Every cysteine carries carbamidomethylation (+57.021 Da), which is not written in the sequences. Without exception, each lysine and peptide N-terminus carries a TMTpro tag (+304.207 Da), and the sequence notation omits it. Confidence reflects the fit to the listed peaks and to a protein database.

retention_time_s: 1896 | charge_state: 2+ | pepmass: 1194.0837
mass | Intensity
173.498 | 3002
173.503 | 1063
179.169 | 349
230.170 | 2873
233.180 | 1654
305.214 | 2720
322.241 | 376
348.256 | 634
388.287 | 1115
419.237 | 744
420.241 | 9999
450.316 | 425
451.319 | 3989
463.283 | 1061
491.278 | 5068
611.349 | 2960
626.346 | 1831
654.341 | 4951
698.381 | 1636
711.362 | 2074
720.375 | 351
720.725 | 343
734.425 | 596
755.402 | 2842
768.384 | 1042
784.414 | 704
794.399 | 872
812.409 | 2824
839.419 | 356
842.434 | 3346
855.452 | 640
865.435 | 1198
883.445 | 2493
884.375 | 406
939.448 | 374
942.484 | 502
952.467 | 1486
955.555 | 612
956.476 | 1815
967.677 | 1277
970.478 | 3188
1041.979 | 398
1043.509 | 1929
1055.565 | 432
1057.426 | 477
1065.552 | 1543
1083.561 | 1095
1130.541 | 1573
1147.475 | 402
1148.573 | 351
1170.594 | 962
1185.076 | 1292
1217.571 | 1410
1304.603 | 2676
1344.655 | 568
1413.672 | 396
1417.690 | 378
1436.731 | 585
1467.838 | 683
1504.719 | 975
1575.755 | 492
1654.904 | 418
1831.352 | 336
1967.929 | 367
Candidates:
1. DAYGTASLSSSSNSGSCK (firm)
Molecular formula: C85[13C]14H161N23[15N]4O38S
Calculated monoisotopic mass: 2386.1568 Da
Matched intensity: 78%
Cleavages seen: 17 of 17
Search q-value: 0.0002
From protein: Syntaphilin (Snph, B5DF41)
Protein positions: 27-44
Organism: Rattus norvegicus
Order not shown by the fragments: none
Assignments:
* 451.319 = y1
* 611.349 = y2
* 698.381 = y3
* 755.402 = y4
* 842.434 = y5
* 956.476 = y6
* 1043.509 = y7
* 1130.541 = y8
* 1217.571 = y9
* 1304.603 = y10
* 1417.690 = y11
* 1504.719 = y12
* 1575.755 = y13
* 1967.929 = y17
* 420.241 = b1
* 491.278 = b2
* 654.341 = b3
* 711.362 = b4
* 812.409 = b5
* 883.445 = b6
* 970.478 = b7
* 1083.561 = b8
* 1170.594 = b9
* 1344.655 = b11
* 939.448 = y6-NH3
* 794.399 = b5-H2O
* 865.435 = b6-H2O
* 952.467 = b7-H2O
* 1065.552 = b8-H2O
* 1413.672 = b12-H2O
* 463.283 = a2
* 626.346 = a3
* 784.414 = a5
* 855.452 = a6
* 942.484 = a7
* 1055.565 = a8
* 1185.076 = p-H2O++
* 305.214 = intact tag

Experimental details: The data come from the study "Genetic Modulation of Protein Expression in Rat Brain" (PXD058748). Material from Rattus norvegicus was analysed. Sample details: material: whole brain. enzyme=trypsin. For these measurements the instrument was Orbitrap Fusion and fragmentation was done by HCD.